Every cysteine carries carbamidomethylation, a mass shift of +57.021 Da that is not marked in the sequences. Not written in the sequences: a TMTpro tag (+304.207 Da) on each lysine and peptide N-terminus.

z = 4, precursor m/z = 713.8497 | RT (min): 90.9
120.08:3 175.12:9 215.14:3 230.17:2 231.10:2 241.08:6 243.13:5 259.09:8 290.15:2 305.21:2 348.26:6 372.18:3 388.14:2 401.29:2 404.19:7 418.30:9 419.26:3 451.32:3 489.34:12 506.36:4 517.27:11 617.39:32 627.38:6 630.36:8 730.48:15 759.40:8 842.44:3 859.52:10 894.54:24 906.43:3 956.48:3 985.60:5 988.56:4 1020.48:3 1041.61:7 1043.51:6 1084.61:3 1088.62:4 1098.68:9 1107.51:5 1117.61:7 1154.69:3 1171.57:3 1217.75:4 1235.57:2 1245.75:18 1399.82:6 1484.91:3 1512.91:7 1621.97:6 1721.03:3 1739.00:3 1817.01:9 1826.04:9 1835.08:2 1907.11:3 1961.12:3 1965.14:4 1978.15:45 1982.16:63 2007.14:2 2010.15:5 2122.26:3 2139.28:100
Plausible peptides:
1. IAQLEEELEEEQSNM[Oxidation]ELLNDR	near certain, 99%
Molecular formula: C112[13C]7H195N29[15N]2O47S; Explained intensity: 29%; Backbone bonds with an ion: 17 of 20; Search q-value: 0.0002; Taxon: Rattus norvegicus; Neutral mass: 2851.370 Da; Order not shown by the fragments: L8-E11
Marked peaks: {"617.39": "b3", "730.48": "b4", "489.34": "b2", "517.27": "y4", "859.52": "b5", "175.12": "y1", "418.30": "b1", "759.40": "y6", "630.36": "y5", "1117.61": "b7", "404.19": "y3", "1043.51": "y9-CH4SO", "1107.51": "y9", "988.56": "b6", "956.48": "y8-CH4SO", "842.44": "y7-CH4SO", "906.43": "y7", "1020.48": "y8", "1171.57": "y10-CH4SO", "372.18": "internal LEE", "305.21": "intact tag", "388.14": "internal EEE", "290.15": "y2", "1235.57": "y10"}

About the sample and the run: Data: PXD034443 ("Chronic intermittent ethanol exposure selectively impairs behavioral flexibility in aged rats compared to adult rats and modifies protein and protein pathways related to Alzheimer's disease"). The analysed material came from Rattus norvegicus. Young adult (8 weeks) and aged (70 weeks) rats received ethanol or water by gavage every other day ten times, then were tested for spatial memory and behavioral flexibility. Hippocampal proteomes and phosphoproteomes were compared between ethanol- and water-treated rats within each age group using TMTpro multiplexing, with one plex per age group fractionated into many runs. Sample details: material: hippocampus; time: aged (70 weeks old at start); tmt mix: ethanol gavage and water gavage rats; fraction: 4. The enzyme used for digestion was trypsin. The instrument used was Q Exactive HF.